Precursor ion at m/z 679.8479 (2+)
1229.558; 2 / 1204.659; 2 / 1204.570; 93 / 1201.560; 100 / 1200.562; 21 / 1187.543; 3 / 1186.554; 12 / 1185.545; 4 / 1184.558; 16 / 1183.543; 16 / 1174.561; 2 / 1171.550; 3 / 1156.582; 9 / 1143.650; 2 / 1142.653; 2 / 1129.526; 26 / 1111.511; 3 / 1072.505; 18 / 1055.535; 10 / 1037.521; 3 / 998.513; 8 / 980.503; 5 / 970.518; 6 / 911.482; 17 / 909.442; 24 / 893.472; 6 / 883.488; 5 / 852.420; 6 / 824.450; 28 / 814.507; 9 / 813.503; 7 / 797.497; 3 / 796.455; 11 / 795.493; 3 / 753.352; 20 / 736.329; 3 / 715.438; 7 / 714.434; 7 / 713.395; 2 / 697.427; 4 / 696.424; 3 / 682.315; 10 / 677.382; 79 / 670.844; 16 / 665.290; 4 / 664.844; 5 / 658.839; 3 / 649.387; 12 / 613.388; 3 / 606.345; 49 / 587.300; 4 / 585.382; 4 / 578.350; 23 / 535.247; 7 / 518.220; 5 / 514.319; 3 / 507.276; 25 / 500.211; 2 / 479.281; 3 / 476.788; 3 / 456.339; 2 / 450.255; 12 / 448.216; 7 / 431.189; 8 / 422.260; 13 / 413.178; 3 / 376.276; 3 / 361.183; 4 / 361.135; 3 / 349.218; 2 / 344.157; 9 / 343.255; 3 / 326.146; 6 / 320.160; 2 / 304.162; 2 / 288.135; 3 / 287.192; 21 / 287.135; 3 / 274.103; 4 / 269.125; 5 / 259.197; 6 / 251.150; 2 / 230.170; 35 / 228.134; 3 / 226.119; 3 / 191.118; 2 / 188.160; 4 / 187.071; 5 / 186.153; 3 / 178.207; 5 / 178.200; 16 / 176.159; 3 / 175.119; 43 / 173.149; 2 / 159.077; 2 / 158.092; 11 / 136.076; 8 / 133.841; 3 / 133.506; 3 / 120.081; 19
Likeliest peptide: [TMT6plex]-GYGVAFSSGER (confidence 99%)
Mods: a TMT 6/10/11-plex tag on the N-terminus; Molecular formula: C57[13C]4H92N15[15N]O19; Bonds covered: 10 of 10; Source protein: Cytochrome P450 (Cyp2a5, Q91X75); Location: 113-123; Order not fixed by the main ion series: none
Identified fragments: y1+ 175.119 | y2+ 304.162 | y3+ 361.183 | y4+ 448.216 | y5+ 535.247 | y6+ 682.315 | y7+ 753.352 | y8+ 852.420 | y9+ 909.442 | y10+ 1072.505 | b1+ 287.192 | b2+ 450.255 | b3+ 507.276 | b4+ 606.345 | b5+ 677.382 | b6+ 824.450 | b7+ 911.482 | b8+ 998.513 | b9+ 1055.535 | y1-NH3+ 158.092 | y2-NH3+ 287.135 | y3-NH3+ 344.157 | y4-NH3+ 431.189 | y5-NH3+ 518.220 | y6-NH3+ 665.290 | y7-NH3+ 736.329 | b7-H2O+ 893.472 | b8-H2O+ 980.503 | b9-H2O+ 1037.521 | a1+ 259.197 | a2+ 422.260 | a3+ 479.281 | a4+ 578.350 | a5+ 649.387 | a6+ 796.455 | a7+ 883.488 | a8+ 970.518 | parent-H2O++ 670.844 | int GE-CO 159.077 | int GE 187.071 | int GVA 228.134 | int SGE 274.103 | int YGV 320.160 | int SSGE 361.135 | Imm-F 120.081 | Imm-Y 136.076 | tag ion 230.170

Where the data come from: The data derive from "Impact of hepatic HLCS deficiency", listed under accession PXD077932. Sampled organism(s): Mus musculus. Conditions of this sample: run type: fraction series; material: liver; genotype: Hlcs floxed; time: 24 h fasted; tmt mix: eGFP-injected control and iCre-injected Hlcs liver knockout; fraction: 13. Digestion was done with trypsin. Instrument: Orbitrap Fusion Lumos, HCD.